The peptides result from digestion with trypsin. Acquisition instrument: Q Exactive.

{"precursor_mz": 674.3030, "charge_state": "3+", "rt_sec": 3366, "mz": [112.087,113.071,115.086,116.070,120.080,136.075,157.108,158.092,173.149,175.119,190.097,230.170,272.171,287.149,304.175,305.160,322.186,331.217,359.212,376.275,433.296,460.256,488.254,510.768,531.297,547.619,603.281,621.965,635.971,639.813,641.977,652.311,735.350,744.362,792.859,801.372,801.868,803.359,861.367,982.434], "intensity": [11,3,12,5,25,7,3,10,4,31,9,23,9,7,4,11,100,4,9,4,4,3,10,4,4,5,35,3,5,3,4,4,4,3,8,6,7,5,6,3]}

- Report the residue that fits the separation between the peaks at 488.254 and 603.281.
  The gap comes to 115.027. The residue that fits is aspartate (D), residue mass 115.027.

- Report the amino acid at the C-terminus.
  Arginine (R).

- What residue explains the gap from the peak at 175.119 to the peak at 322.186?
  The gap equals 147.067 and corresponds to phenylalanine (F), which has a residue mass of 147.068.

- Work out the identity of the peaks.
  112.087 -> imm R-NH3; 120.080 -> imm F; 157.108 -> y1-H2O; 158.092 -> y1-NH3; 175.119 -> y1; 230.170 -> intact tag; 304.175 -> y2-H2O; 305.160 -> y2-NH3; 322.186 -> y2; 331.217 -> a1; 359.212 -> b1; 460.256 -> a2; 488.254 -> b2; 603.281 -> b3; 801.372 -> b11-H3PO4^2; 801.868 -> b11-H3PO4^2 13C; 861.367 -> y7-H3PO4

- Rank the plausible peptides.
  (tmt)-EEDFRRPS(ph)EEDFR
Assignment confidence: 0.99

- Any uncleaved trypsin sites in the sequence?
  The missed-cleavage count is 1, with no cut after R5.

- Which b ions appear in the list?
  b1, b2 and b3.

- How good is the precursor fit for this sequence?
  Theoretical m/z = 674.3036, thus error = -0.9 ppm.